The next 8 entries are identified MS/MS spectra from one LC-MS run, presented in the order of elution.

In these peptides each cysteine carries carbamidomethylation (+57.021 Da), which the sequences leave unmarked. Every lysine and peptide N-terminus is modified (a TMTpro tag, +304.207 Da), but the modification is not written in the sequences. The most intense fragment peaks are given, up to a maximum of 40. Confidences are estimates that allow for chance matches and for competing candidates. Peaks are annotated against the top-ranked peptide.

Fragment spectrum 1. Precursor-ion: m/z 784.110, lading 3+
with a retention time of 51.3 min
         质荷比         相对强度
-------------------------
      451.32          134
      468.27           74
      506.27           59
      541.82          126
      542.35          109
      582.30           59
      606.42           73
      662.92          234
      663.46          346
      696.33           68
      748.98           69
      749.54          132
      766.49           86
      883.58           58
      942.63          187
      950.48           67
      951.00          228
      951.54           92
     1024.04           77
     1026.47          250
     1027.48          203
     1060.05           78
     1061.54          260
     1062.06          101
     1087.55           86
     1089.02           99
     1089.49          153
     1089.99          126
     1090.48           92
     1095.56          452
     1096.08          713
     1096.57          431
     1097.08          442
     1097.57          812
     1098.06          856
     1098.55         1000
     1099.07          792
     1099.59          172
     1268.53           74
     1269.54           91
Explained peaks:
451.32  y1
468.27  b1
506.27  y3++
541.82  y4++
582.30  b2
606.42  y5++
662.92  y6++
696.33  b3
748.98  y8++
883.58  y2
951.00  b12++
1026.47  b7
1027.48  b7 iso1
1268.53  b9
Candidate: YNNASGDIEAQKK (good, 90%)
Monoisotopic mass: 2349.3110 Da | Explained intensity: 18% | Bonds covered: 10 of 12 | Organism: Streptomyces formicae

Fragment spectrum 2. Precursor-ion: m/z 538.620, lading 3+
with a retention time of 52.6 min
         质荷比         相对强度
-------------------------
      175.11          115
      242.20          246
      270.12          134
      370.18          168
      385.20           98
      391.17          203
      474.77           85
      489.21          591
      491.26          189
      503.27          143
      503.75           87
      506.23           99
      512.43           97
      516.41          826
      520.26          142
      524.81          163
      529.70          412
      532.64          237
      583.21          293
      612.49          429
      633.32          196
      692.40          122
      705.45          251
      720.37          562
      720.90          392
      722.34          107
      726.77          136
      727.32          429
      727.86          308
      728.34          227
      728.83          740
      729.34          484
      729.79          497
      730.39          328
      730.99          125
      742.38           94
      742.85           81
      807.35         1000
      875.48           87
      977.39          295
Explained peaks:
175.11  y1
370.18  b3++
391.17  y3
491.26  b5++
503.27  y4-NH3
516.41  y8++
520.26  y4
532.64  p-H2O+++
583.21  b2
612.49  b7++
633.32  y5
720.37  b9++
722.34  b3-NH3
875.48  y7
Candidate: YDRIELESER (firm, 99%)
Monoisotopic mass: 1612.8381 Da | Explained intensity: 33% | Bonds covered: 6 of 9 | Organism: Streptomyces formicae

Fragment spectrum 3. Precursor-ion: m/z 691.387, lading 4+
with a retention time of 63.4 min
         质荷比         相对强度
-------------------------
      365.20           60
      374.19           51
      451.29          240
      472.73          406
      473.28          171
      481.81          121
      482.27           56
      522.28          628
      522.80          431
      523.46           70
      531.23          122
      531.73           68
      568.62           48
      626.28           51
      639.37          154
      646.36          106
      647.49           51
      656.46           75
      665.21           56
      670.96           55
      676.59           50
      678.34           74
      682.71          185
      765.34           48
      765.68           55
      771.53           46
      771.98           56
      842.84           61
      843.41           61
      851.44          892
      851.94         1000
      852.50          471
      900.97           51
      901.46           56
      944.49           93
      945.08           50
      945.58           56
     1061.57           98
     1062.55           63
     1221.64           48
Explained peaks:
451.29  y1
481.81  b8++
531.23  b9++
639.37  y11++
646.36  b5
647.49  b5 iso1
678.34  y3
851.94  y15++
900.97  y16++
944.49  y17++ or b8-H2O
1061.57  b9
1062.55  b9 iso1
Candidate: AAAGATQSVPVEVQGSAAGAGNLK (good, 90%)
Monoisotopic mass: 2761.5220 Da | Explained intensity: 33% | Bonds covered: 6 of 23 | Organism: Streptomyces formicae

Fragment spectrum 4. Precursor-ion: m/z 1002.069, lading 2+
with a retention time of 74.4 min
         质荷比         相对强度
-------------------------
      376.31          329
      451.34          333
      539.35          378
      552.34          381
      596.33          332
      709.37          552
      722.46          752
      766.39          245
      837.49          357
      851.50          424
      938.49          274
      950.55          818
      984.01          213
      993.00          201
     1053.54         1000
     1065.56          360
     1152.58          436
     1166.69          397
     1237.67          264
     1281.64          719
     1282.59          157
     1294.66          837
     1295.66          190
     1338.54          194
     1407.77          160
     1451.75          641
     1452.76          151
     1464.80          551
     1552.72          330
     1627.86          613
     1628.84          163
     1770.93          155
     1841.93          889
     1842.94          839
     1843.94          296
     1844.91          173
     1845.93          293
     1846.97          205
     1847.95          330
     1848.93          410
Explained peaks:
376.31  b1
451.34  y1
539.35  b2
552.34  y2
596.33  b3
709.37  b4
722.46  y4
766.39  b5
837.49  b6
851.50  y5
938.49  b7
950.55  y6
993.00  p-H2O++
1053.54  b8
1065.56  y7
1152.58  b9
1166.69  y8
1237.67  y9
1281.64  b10
1282.59  b10 iso1
1294.66  y10
1295.66  y10 iso1
1338.54  b11
1407.77  y11
1451.75  b12
1452.76  b12 iso1
1464.80  y12
1552.72  b13
1627.86  y13
1628.84  y13 iso1
Candidate: AYGLGATDVEGLTK (firm, 99%)
Monoisotopic mass: 2002.1232 Da | Explained intensity: 77% | Bonds covered: 13 of 13 | Organism: Streptomyces formicae

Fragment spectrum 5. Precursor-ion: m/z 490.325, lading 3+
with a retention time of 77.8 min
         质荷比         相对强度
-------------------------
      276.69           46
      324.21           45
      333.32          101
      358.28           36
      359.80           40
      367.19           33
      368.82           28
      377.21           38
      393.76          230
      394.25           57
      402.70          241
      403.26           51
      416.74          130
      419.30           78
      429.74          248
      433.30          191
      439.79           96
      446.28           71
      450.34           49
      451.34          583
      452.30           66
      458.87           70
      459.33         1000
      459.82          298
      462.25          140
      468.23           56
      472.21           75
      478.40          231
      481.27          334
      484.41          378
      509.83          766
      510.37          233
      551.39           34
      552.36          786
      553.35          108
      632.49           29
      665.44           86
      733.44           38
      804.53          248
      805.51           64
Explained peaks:
276.69  y2++
333.32  y3++
358.28  b4-H2O++
368.82  y4++
393.76  b5-H2O++
402.70  b5++
419.30  y5++
433.30  y1-H2O
450.34  b6-H2O++
451.34  y1
452.30  y1 iso1
459.33  b6++
484.41  p-H2O+++
509.83  b7++
552.36  y2
553.35  y2 iso1
632.49  b3
665.44  y3
733.44  b4
804.53  b5
805.51  b5 iso1
Candidate: LTLTAITK (firm, 99%)
Monoisotopic mass: 1467.9522 Da | Explained intensity: 69% | Bonds covered: 5 of 7 | Organism: Streptomyces formicae

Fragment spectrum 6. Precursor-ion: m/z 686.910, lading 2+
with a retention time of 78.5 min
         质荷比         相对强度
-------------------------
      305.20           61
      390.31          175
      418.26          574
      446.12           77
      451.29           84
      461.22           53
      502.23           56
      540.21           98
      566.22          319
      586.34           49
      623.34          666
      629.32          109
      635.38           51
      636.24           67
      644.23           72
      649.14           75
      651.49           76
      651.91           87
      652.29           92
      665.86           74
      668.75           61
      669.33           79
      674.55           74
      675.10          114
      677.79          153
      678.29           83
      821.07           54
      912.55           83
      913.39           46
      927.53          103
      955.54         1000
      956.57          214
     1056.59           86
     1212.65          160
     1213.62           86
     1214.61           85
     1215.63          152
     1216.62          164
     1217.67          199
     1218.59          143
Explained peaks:
390.31  a1
418.26  b1
446.12  y4
586.34  b3
677.79  p-H2O++
927.53  b6
955.54  y9
956.57  y9 iso1
1056.59  b7
Candidate: IPAVIEEAAR (good, 90%)
Monoisotopic mass: 1371.8047 Da | Explained intensity: 40% | Bonds covered: 4 of 9 | Organism: Streptomyces formicae

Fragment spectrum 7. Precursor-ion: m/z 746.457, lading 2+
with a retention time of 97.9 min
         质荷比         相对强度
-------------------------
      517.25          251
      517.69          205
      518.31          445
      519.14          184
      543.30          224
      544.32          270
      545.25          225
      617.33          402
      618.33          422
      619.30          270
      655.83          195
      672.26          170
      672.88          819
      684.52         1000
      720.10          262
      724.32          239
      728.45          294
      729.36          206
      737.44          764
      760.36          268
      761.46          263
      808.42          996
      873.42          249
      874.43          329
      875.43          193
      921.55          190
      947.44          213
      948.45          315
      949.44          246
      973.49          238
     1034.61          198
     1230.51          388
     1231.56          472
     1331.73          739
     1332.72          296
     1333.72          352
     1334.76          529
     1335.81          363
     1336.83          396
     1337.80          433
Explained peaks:
684.52  y6
737.44  p-H2O++
808.42  b5
921.55  b6
1034.61  b7
Candidate: SSTLDLLLGLR (good, 90%)
Monoisotopic mass: 1490.8993 Da | Explained intensity: 22% | Bonds covered: 3 of 10 | Organism: Streptomyces formicae

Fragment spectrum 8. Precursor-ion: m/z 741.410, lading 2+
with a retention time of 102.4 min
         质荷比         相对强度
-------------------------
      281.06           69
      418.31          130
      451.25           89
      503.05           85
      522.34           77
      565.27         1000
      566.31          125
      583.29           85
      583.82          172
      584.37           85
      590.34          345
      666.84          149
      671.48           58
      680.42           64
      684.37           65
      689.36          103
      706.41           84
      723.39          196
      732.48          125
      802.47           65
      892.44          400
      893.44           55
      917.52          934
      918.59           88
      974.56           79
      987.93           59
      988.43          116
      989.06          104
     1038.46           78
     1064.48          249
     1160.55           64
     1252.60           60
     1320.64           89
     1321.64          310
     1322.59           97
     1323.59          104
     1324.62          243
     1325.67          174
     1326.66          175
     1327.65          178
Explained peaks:
418.31  b1
565.27  y4
566.31  y4 iso1
590.34  b3
671.48  b4-H2O
680.42  y5
689.36  b4
732.48  p-H2O++
802.47  b5
892.44  y7
893.44  y7 iso1
917.52  b6
918.59  b6 iso1
974.56  b7
1064.48  y9
1160.55  b8
Candidate: LGDVLDGWFR (firm, 99%)
Monoisotopic mass: 1480.7999 Da | Explained intensity: 57% | Bonds covered: 7 of 9 | Organism: Streptomyces formicae

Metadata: Sample species: Streptomyces formicae. Sample conditions: material: whole-cell biomass; medium: SFM agar; time: 5 days growth. Digestion protease: trypsin. Instrument used: Orbitrap Eclipse. Fragmentation used: CID. MS2 resolution: low (0.5 m/z tolerance).